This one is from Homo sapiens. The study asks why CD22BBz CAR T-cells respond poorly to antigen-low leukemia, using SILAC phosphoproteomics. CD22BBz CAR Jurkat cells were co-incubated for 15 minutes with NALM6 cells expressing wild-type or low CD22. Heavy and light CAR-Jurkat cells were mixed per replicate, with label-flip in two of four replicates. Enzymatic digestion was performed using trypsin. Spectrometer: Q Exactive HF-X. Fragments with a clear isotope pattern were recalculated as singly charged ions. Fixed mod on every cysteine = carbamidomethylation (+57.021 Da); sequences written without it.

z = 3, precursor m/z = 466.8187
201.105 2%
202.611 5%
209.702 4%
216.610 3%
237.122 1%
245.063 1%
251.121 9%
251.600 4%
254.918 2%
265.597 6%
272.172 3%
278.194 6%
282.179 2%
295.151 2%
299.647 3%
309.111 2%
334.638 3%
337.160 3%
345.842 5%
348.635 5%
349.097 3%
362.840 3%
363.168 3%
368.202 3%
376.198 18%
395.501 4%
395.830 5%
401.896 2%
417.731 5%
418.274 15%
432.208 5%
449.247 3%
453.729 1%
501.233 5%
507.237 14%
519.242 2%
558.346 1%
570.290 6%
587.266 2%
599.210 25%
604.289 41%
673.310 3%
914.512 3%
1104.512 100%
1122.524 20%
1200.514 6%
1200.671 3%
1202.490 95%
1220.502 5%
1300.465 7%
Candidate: S(ph)RS(ph)HS(ph)PMSNR (prob. 0.90)
Mods: phosphorylation on S1, phosphorylation on S3 and phosphorylation on S5
Calculated monoisotopic mass: 1397.4350 Da
Bond coverage: 3 of 9
Taxon: Homo sapiens
Stretches of unproven order: S1-S5, S8-R10
Annotation:
201.105 2% unknown
202.611 5% unknown
209.702 4% unknown
216.610 3% unknown
237.122 1% unknown
245.063 1% unknown
251.121 9% unknown
251.600 4% unknown
254.918 2% unknown
265.597 6% b4-98(2+)
272.172 3% unknown
278.194 6% unknown
282.179 2% unknown
295.151 2% unknown
299.647 3% unknown
309.111 2% unknown
334.638 3% unknown
337.160 3% y6-98(2+)
345.842 5% unknown
348.635 5% unknown
349.097 3% b5-98(2+)
362.840 3% unknown
363.168 3% unknown
368.202 3% unknown
376.198 18% y3
395.501 4% unknown
395.830 5% unknown
401.896 2% unknown
417.731 5% unknown
418.274 15% unknown
432.208 5% unknown
449.247 3% unknown
453.729 1% unknown
501.233 5% unknown
507.237 14% y4
519.242 2% unknown
558.346 1% unknown
570.290 6% unknown
587.266 2% y5-17
599.210 25% unknown
604.289 41% y5
673.310 3% y6-98
914.512 3% unknown
1104.512 100% unknown
1122.524 20% unknown
1200.514 6% unknown
1200.671 3% unknown
1202.490 95% unknown
1220.502 5% unknown
1300.465 7% unknown